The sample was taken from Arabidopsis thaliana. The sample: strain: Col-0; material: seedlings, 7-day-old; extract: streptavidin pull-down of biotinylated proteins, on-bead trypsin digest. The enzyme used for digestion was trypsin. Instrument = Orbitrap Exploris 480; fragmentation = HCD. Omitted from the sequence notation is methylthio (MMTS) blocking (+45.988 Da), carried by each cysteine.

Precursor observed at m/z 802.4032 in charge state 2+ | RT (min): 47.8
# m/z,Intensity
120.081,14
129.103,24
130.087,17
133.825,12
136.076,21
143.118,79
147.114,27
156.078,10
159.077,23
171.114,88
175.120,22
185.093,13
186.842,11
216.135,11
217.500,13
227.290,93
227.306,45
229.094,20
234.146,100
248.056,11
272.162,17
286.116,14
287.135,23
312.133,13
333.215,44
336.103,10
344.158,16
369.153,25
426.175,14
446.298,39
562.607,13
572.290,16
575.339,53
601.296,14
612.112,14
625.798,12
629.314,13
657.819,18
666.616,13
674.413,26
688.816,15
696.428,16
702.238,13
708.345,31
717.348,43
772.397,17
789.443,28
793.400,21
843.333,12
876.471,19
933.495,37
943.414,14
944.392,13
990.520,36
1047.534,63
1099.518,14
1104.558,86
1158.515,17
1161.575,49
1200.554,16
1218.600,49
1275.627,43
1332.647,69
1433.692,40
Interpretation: AVTGGGGGGGGSDVELVSK
Confidence in the match: 99%
Elemental formula: C65H110N20O27; Monoisotopic mass: 1602.7849 Da; Cleavages seen: 17 of 18; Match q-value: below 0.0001; Order taken from the database: A1-V2
Fragment matches: 147.114 y1; 234.146 y2; 333.215 y3; 446.298 y4; 575.339 y5; 674.413 y6; 789.443 y7; 876.471 y8; 933.495 y9; 990.520 y10; 1047.534 y11; 1104.558 y12; 1161.575 y13; 1218.600 y14; 1275.627 y15; 1332.647 y16; 1433.692 y17; 717.348 y17^2+; 171.114 b2; 272.162 b3; 1158.515 b15; 129.103 y1-H2O; 130.087 y1-NH3; 216.135 y2-H2O; 572.290 y13-H2O^2+; 601.296 y14-NH3^2+; 629.314 y15-H2O^2+; 657.819 y16-H2O^2+; 708.345 y17-H2O^2+; 143.118 a2; 793.400 precursor-H2O^2+; 159.077 int TG; 229.094 int GGGG